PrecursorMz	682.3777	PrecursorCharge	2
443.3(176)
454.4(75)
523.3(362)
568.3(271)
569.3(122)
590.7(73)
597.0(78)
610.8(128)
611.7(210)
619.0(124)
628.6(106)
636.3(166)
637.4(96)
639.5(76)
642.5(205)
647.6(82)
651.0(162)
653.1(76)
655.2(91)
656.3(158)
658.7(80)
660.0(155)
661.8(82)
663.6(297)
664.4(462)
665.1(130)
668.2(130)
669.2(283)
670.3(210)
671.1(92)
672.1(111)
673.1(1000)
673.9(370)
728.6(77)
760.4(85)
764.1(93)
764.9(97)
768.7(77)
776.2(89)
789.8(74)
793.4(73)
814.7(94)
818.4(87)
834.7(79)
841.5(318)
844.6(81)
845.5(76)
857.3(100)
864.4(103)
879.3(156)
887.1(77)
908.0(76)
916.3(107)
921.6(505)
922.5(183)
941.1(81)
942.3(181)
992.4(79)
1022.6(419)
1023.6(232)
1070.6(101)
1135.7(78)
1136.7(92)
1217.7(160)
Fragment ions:
m/z 673.1: p-18^2
m/z 921.6: y8
m/z 1022.6: y9
m/z 523.3: y4
m/z 841.5: b8
m/z 1023.6: y9 isotope
m/z 922.5: y8 isotope
m/z 443.3: b4
m/z 636.3: y5
m/z 1217.7: b11
m/z 864.4: y7
m/z 1070.6: b10
m/z 1135.7: y10
m/z 728.6: b7
Putative peptide: DLLTGDILTQFK
Estimated confidence: 0.99
Runners-up: -
Mods: none
Chemical formula: C62H102N14O20
Calculated monoisotopic mass: 1362.7395 Da
Precursor mass error: +1.0 ppm
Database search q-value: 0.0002
From protein: Uncharacterized protein (KP509_27G011600, A0A8T2RDX1)
Residues: 50-61
Neutral mass: 1362.741 Da

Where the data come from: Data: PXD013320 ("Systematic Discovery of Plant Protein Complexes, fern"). Sample: Ceratopteris richardii. Proteolytic enzyme: trypsin. Spectra from Orbitrap Fusion. MS2 resolution: low (0.5 m/z tolerance).